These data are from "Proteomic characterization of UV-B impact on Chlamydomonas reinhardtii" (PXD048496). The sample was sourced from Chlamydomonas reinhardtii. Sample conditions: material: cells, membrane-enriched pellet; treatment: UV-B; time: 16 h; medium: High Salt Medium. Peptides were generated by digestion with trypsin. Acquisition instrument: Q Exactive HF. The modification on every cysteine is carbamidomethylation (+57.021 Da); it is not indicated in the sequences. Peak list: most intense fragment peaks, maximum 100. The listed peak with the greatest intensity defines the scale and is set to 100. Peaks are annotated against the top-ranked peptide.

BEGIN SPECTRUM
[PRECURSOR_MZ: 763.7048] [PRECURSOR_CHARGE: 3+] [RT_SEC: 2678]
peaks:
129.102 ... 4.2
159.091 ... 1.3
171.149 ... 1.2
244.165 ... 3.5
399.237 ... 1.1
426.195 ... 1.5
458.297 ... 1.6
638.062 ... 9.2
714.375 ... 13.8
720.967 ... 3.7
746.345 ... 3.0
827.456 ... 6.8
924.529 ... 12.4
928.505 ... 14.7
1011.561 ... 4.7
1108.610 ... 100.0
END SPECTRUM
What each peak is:
y1-H2O 129.10
imm W 159.09
a2 171.15
y2 244.17
y7 714.38
y8 827.46
y9 928.51
Ranked matches:
1. VVDTTNDASSGAGWTIGENGLPK	60%
2. other	40%
Precursor neutral mass: 2288.093 Da